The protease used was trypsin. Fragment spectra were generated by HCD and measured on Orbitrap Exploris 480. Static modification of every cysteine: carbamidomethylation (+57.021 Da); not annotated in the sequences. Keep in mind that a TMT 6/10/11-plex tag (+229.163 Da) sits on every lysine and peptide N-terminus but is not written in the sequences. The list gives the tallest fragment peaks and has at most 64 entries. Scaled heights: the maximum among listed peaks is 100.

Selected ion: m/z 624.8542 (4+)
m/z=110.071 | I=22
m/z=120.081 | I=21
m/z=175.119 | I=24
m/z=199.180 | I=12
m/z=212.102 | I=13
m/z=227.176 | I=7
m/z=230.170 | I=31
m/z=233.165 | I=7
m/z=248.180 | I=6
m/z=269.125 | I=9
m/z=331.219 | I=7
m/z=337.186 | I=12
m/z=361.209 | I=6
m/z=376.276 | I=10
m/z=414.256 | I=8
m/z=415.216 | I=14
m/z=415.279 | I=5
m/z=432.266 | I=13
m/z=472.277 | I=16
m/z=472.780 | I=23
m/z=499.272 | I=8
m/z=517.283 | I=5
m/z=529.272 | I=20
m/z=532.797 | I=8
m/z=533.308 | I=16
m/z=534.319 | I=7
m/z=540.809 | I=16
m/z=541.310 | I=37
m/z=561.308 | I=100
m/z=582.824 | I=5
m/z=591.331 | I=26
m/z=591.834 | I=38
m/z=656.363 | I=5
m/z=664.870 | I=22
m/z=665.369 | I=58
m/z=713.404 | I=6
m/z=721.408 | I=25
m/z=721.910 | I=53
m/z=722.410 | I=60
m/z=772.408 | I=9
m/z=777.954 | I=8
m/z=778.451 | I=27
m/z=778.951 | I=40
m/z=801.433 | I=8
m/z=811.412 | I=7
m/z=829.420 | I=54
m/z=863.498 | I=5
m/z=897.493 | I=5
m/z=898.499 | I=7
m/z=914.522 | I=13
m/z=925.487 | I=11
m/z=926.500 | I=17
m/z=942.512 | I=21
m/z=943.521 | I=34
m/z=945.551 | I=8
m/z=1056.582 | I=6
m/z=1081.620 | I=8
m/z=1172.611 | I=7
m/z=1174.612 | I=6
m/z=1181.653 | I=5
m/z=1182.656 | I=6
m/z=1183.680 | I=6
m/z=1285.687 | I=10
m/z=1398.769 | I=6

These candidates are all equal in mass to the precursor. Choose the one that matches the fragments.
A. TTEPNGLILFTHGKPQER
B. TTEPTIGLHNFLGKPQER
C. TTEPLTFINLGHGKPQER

Best fit: A

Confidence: secure
Fragment assignments: [(175.12, "y1+"), (529.27, "y4+"), (472.28, "y6++"), (540.81, "y7++"), (1181.65, "y8+"), (591.33, "y8++"), (664.87, "y9++"), (721.41, "y10++"), (777.95, "y11++"), (331.22, "b1+"), (432.27, "b2+"), (561.31, "b3+"), (772.41, "b5+"), (829.42, "b6+"), (942.51, "b7+"), (582.82, "y8-NH3++"), (656.36, "y9-NH3++"), (414.26, "b2-H2O+"), (811.41, "b6-H2O+"), (925.49, "b7-NH3+"), (1398.77, "b11-H2O+"), (533.31, "a3+"), (801.43, "a6+"), (199.18, "internal-LI-CO"), (212.10, "internal-PN"), (227.18, "internal-LI"), (269.13, "internal-PNG"), (110.07, "imm. H"), (120.08, "imm. F"), (230.17, "whole tag"), (591.83, "y8++ iso1"), (1182.66, "y8+ iso1")]